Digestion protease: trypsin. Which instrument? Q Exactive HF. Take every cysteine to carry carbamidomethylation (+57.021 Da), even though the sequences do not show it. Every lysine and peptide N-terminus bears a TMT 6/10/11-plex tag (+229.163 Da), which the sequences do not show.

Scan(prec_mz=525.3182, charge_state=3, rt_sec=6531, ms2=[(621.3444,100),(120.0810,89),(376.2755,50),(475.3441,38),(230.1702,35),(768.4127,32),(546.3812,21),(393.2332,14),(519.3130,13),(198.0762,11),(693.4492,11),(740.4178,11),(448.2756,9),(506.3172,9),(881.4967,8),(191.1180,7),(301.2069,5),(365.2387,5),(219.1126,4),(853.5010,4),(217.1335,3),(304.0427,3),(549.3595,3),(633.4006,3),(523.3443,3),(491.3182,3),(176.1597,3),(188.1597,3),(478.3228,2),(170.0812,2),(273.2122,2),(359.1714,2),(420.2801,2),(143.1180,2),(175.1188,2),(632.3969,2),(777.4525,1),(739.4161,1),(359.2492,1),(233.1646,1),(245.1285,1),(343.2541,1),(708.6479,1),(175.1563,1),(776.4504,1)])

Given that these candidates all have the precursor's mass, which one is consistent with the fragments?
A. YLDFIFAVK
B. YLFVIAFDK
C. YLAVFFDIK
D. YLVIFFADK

A, sequence YLDFIFAVK. Compare the matched b and y ions: 9 for A, 3 for B, 3 for C and 3 for D.

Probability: 99%
Explained peaks: 120.08 (imm F) | 191.12 (internal FA-CO) | 219.11 (internal FA) | 230.17 (cleaved tag) | 359.25 (y1-NH3) | 365.24 (a1) | 376.28 (y1) | 393.23 (b1) | 475.34 (y2) | 478.32 (a2) | 506.32 (b2) | 519.31 (p-H2O+++) | 546.38 (y3) | 621.34 (b3) | 693.45 (y4) | 740.42 (a4) | 768.41 (b4) | 853.50 (a5) | 881.50 (b5)